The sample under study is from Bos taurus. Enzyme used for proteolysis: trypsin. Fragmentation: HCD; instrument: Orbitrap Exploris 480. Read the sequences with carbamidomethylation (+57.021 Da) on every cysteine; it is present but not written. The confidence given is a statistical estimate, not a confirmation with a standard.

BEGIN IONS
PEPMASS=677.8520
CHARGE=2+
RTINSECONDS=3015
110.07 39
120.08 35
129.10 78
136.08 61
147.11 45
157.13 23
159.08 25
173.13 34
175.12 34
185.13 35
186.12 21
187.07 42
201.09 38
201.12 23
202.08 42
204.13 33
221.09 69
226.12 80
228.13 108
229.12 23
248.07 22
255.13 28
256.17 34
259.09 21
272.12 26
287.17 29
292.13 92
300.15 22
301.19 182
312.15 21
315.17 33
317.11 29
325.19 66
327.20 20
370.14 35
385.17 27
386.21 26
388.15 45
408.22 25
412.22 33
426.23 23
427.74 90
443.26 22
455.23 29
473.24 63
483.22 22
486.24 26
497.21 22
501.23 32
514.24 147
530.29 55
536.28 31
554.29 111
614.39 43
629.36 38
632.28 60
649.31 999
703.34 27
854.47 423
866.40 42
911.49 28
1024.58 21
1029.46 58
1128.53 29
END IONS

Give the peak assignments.
y1 +K = 147.11, y2 +G = 204.13, y3 +P = 301.19, y5 +TQ = 530.29, y6 +V = 629.36, y8 +PQ = 854.47, y8(2+) = 427.74, y10 +GL = 1024.58, b2 +AD = 187.07, b5 +SGG = 388.15, b6 +L = 501.23, y1-H2O = 129.10, y2-H2O = 186.12, y4-NH3 = 412.22, b5-H2O = 370.14, b6-H2O = 483.22, a2 = 159.08, a6 = 473.24, internal-SGG = 202.08, internal-GGL = 228.13, internal-SGGL = 315.17, internal-DSGG = 317.11, internal-PQV = 325.19, internal-PQVT = 426.23, internal-PQVTQ = 554.29

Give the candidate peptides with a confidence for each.
ADSGGLPQVTQPGK 0.99